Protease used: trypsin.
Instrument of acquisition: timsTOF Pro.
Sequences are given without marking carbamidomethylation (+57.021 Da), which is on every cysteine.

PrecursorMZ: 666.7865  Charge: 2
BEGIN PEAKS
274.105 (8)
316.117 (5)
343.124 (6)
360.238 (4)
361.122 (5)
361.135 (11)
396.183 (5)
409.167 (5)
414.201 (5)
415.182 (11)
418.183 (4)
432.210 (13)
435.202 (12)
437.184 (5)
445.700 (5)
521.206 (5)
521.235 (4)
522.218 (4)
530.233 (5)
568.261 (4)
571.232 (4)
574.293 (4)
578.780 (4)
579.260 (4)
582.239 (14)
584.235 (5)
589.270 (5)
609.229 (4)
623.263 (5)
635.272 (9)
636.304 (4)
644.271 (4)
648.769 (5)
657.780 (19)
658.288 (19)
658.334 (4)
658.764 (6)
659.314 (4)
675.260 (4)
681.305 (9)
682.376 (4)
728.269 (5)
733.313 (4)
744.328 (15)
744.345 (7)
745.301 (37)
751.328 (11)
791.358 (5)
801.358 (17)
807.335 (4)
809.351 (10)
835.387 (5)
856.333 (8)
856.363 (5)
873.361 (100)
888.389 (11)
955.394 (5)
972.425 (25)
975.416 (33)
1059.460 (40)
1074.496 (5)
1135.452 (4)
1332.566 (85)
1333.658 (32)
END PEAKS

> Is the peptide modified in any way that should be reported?
Yes, list oxidation on M8.

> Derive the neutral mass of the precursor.
The neutral mass is 1331.558 Da, from (m/z − 1.00728) × 2.

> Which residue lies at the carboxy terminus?
Lysine [K].

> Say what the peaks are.
ion	m/z
y3	435.202
y4	582.239
y5	745.301
y6	873.361
y6(2+)	437.184
y7	972.425
y8	1059.460
y8(2+)	530.233
y10(2+)	623.263
b3	274.105
b4	361.135
b7	751.328
y5-64	681.305
y5-17	728.269
y6-17	856.333
y7-17	955.394
b4-18	343.124
b6-17	571.232
b7-18	733.313
precursor-18(2+)	657.780
precursor-18(2+) iso1	658.288

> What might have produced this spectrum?
SGESVQYM(ox)CQK, 0.90

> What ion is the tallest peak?
m/z 873.361 is assigned as y6, that is, the last 6 residues (QYMCQK), charge 1+.

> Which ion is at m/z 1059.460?
The identity of the m/z 1059.460 peak is y8: the last 8 residues (SVQYMCQK), charge 1+.

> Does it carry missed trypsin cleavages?
The peptide contains none.